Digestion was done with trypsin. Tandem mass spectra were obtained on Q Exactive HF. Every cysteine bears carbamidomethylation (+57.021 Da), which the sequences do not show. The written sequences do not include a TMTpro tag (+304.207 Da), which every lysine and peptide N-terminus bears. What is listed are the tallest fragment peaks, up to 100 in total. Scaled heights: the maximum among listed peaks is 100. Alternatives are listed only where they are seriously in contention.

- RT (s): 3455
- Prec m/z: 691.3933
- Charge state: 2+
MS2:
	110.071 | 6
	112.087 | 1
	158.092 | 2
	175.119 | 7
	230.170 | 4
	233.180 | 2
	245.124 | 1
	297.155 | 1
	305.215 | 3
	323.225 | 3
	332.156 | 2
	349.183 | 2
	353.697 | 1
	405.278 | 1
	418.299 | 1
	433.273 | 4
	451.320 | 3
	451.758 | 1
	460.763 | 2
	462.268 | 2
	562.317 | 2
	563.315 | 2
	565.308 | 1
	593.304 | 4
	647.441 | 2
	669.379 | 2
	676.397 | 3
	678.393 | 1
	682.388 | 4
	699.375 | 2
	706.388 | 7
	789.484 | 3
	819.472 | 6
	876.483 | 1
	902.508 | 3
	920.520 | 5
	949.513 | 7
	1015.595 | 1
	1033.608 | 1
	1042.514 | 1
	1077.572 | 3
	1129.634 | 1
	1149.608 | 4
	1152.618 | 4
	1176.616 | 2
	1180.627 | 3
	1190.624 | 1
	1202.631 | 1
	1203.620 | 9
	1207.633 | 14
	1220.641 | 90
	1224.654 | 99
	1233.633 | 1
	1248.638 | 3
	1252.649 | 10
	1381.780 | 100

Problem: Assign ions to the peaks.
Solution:
ion	m/z
imm(R-NH3)	112.087
y1-NH3+	158.092
y1+	175.119
y2-NH3+	245.124
whole tag	305.215
y3-NH3+	332.156
y3+	349.183
a1+	405.278
b1+	433.273
y4+	462.268
y5+	563.315
a2+	565.308
b2+	593.304
y6+	676.397
a3+	678.393
precursor-H2O++	682.388
b3+	706.388
y7+	789.484
b4+	819.472
b5-H2O+	902.508
b5+	920.520
y8+	949.513
b6-H2O+	1015.595
b6+	1033.608
precursor+	1381.780

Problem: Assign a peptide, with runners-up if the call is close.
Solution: QCLLTLSSR
Probability: 99%
Also possible: n/a

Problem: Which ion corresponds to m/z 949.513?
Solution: The identity of the m/z 949.513 peak is y8+: the last 8 residues (CLLTLSSR), charge 1+.